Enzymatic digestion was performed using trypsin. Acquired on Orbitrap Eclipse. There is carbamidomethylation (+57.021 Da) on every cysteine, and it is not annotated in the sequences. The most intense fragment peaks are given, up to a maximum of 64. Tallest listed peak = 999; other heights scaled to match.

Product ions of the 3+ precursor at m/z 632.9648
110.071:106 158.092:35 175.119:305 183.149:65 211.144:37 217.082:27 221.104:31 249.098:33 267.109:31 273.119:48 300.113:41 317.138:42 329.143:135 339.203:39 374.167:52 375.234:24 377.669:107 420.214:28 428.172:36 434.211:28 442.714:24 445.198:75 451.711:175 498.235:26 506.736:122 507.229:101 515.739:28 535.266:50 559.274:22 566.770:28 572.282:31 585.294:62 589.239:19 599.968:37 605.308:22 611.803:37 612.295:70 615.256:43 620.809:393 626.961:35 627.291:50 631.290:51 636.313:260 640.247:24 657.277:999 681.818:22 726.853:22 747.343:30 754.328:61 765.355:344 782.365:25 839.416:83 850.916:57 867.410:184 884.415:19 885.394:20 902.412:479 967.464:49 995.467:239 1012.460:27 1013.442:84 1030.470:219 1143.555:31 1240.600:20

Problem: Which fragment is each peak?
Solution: 657.277 b5; 902.412 y7; 620.809 y10(2+); 765.355 y6; 175.119 y1; 636.313 y5; 995.467 b8; 1030.470 y8; 867.410 b7; 451.711 y7(2+); 329.143 b5(2+); 506.736 y8-18(2+); 377.669 b6(2+); 110.071 imm. H; 507.229 y8-17(2+); 1013.442 y8-17; 839.416 a7; 445.198 b3; 612.295 y10-17(2+); 183.149 int. PL-28; 754.328 b6; 631.290 b10(2+); 535.266 y4; 627.291 precursor-17(3+); 317.138 b2; 300.113 b2-17; 339.203 int. PLQ; 611.803 y10-18(2+); 211.144 int. PL; 428.172 b3-17; 626.961 precursor-18(3+); 158.092 y1-17; 249.098 int. HE-18; 1143.555 y9; 572.282 y9(2+); 267.109 int. HE; 747.343 y6-18; 434.211 b7(2+); 566.770 b9(2+); 515.739 y8(2+); 1012.460 y8-18; 498.235 b8(2+); 782.365 y13-17(2+); 640.247 b5-17; 375.234 y3; 726.853 y12(2+); 681.818 b11(2+); 885.394 y7-17; 1240.600 y10

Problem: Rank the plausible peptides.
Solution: CRQPDPLQHETCTVR
Posterior probability: 99%
Lower-ranked matches: none in contention

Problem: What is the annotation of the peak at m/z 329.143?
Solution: The ion observed at m/z 329.143 is b5(2+). It represents the first 5 residues (CRQPD), charge 2+.

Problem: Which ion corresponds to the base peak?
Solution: The peak at m/z 657.277 belongs to b5, i.e. the first 5 residues (CRQPD), charge 1+.

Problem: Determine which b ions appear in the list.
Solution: b2, b3, b5, b6, b7, b8, b9, b10 and b11.

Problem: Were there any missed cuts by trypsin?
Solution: n = 1; after R2.